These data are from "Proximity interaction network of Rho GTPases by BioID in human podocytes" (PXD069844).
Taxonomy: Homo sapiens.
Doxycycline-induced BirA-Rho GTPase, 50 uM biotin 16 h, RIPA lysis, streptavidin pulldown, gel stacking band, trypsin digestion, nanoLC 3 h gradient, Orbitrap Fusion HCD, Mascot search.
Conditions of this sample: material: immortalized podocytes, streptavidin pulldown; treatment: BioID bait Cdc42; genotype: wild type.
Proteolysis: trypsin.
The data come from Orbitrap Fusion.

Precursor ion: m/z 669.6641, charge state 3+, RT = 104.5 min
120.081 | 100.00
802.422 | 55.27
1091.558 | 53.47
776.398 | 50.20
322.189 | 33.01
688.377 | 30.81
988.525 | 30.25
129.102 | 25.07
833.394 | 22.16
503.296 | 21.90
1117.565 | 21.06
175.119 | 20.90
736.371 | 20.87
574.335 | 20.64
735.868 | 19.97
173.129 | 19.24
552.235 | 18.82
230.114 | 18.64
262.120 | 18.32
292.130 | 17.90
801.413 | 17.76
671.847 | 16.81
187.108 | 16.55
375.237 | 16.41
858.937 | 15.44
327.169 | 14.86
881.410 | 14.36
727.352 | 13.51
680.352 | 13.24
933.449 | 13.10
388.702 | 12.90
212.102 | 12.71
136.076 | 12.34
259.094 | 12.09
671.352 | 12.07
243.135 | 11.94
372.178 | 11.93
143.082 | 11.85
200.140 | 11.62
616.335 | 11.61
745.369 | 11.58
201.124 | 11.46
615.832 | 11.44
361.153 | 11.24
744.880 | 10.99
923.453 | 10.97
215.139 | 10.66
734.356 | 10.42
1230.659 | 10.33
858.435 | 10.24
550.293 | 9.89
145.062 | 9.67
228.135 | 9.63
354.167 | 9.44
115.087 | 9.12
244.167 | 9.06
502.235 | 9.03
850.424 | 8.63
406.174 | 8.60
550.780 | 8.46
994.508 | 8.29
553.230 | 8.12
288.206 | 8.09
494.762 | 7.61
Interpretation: SGFNLEELEK[Carboxymethyl]NNAQSIR - likely
Measured neutral mass: 2005.970 Da
Peaks accounted for:
m/z 175.119: y1
m/z 288.206: y2
m/z 375.237: y3
m/z 503.296: y4
m/z 574.335: y5
m/z 688.377: y6
m/z 802.422: y7
m/z 988.525: y8
m/z 494.762: y8^2+
m/z 1117.565: y9
m/z 1230.659: y10
m/z 615.832: y10^2+
m/z 680.352: y11^2+
m/z 744.880: y12^2+
m/z 801.413: y13^2+
m/z 858.435: y14^2+
m/z 145.062: b2
m/z 292.130: b3
m/z 406.174: b4
m/z 671.352: y6-NH3
m/z 550.780: y9-NH3^2+
m/z 735.868: y12-H2O^2+
m/z 923.453: y15-NH3^2+
m/z 502.235: b5-NH3
m/z 173.129: int SI-CO
m/z 200.140: int NL-CO
m/z 201.124: int SI
m/z 215.139: int LE-CO
m/z 228.135: int NL
m/z 243.135: int LE
m/z 259.094: int EE
m/z 262.120: int FN
m/z 354.167: int LEE-H2O
m/z 372.178: int LEE
m/z 120.081: imm. F
m/z 616.335: y10^2+ isotope
m/z 736.371: y12-H2O^2+ isotope
m/z 858.937: y14^2+ isotope